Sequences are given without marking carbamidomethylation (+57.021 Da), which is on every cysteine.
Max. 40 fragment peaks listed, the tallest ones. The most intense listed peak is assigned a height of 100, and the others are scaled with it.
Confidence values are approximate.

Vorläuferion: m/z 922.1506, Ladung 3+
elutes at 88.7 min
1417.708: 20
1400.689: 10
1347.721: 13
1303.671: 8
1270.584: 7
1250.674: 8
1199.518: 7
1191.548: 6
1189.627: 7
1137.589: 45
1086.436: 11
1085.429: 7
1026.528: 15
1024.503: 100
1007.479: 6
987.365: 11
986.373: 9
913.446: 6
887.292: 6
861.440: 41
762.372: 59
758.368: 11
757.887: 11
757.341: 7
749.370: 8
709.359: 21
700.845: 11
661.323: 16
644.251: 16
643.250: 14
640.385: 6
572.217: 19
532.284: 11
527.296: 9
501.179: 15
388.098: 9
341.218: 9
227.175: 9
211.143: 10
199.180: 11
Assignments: y5 = 532.284, y6 +E = 661.323, y7 +T = 762.372, y8 +V = 861.440, y9 +Y = 1024.503, y10 +I = 1137.589, y11 +L = 1250.674, y12 +P = 1347.721, b2 +IL = 227.175, b3 +N = 341.218, b4 +W = 527.296, b5 +L = 640.385, b9 = 1189.627, b10 +N = 1303.671, b11 +N = 1417.708, b11²⁺ = 709.359, b12²⁺ +P = 757.887, y9-NH3 = 1007.479, b11-NH3 = 1400.689, b11-NH3²⁺ = 700.845, b12-NH3²⁺ = 749.370, a2 = 199.180, int(PL) = 211.143
Ranking:
1) ILNWLKEEYNNPLIYVTENGVSR (confident)
Monoisotopic mass: 2763.4232 Da; Error: +2.5 ppm; Share of listed intensity explained: 72%; Residues the ladder does not order: K6-Y9, N19-R23

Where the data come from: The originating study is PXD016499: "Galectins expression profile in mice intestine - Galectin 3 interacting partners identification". Biological source: Mus musculus. The sample was digested using trypsin. The method of fragmentation was HCD.